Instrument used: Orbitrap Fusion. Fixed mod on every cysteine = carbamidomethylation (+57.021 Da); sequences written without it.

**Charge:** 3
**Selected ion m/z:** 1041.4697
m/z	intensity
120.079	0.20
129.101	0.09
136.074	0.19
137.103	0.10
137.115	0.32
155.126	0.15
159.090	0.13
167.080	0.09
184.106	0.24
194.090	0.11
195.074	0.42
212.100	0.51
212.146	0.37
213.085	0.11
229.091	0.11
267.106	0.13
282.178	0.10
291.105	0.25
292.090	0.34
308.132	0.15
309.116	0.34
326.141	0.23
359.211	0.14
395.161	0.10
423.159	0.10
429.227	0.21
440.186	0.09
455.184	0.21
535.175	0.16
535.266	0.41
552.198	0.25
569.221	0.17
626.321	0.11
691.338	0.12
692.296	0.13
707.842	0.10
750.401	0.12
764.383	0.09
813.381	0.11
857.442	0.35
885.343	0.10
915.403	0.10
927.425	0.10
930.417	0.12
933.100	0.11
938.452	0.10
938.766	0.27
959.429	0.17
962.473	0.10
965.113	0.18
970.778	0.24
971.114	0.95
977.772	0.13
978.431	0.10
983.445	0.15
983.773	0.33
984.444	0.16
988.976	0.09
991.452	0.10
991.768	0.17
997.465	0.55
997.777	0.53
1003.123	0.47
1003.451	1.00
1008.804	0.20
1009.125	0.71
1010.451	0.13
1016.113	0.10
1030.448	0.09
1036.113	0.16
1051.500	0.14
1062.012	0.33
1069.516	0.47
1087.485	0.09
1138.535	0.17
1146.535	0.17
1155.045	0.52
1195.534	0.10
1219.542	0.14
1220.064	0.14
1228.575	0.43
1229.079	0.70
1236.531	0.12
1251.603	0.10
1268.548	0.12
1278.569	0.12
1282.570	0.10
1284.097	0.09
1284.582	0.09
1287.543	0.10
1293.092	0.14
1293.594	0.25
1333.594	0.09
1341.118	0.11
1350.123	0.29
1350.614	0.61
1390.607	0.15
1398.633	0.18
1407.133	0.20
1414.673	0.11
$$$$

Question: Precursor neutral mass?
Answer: The expression (m/z − 1.00728) × 3 evaluates to 3121.387 Da.

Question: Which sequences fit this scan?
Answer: NPNNEFWEANR(+10)DIYLS(ph)PDR(+10)TGSSFGK(+8)
P(correct): 99%

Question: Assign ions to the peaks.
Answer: 120.079 immonium F; 136.074 immonium Y; 137.115 y(1)-H2O; 155.126 y(1); 159.090 immonium W; 184.106 a(2); 194.090 b(2)-H2O; 195.074 b(2)-NH3; 212.100 b(2); 212.146 y(2); 213.085 internal PD; 229.091 internal NN; 308.132 b(3)-H2O; 309.116 b(3)-NH3; 326.141 b(3); 359.211 y(3); 423.159 b(4)-NH3; 429.227 y(8)²⁺; 440.186 b(4); 455.184 internal PNNE; 535.266 y(10)²⁺; 552.198 b(5)-NH3; 569.221 b(5); 626.321 y(12)-H3PO4²⁺; 691.338 y(7); 707.842 y(13)-H3PO4²⁺; 764.383 y(14)-H3PO4²⁺; 813.381 y(14)²⁺; 857.442 y(8); 885.343 b(7)-NH3; 978.431 b(16)-H3PO4²⁺; 1003.451 y(25)³⁺; 1008.804 precursor-H3PO4³⁺; 1009.125 precursor-H3PO4³⁺ isotope; 1051.500 y(10)-H2O; 1062.012 y(19)-H3PO4²⁺; 1069.516 y(10); 1138.535 y(11)-H3PO4; 1155.045 y(20)-H3PO4²⁺; 1195.534 y(20)-NH3²⁺; 1228.575 y(21)-H3PO4²⁺; 1229.079 y(21)-H3PO4²⁺ isotope; 1236.531 y(11); 1251.603 y(12)-H3PO4; 1268.548 y(21)-H2O²⁺; 1293.092 y(22)-H3PO4²⁺; 1293.594 y(22)-H3PO4²⁺ isotope; 1333.594 b(23)-H3PO4²⁺; 1350.123 y(23)-H3PO4²⁺; 1350.614 y(23)-H3PO4²⁺ isotope; 1390.607 y(23)-NH3²⁺; 1407.133 b(24)-H3PO4²⁺; 1414.673 y(13)-H3PO4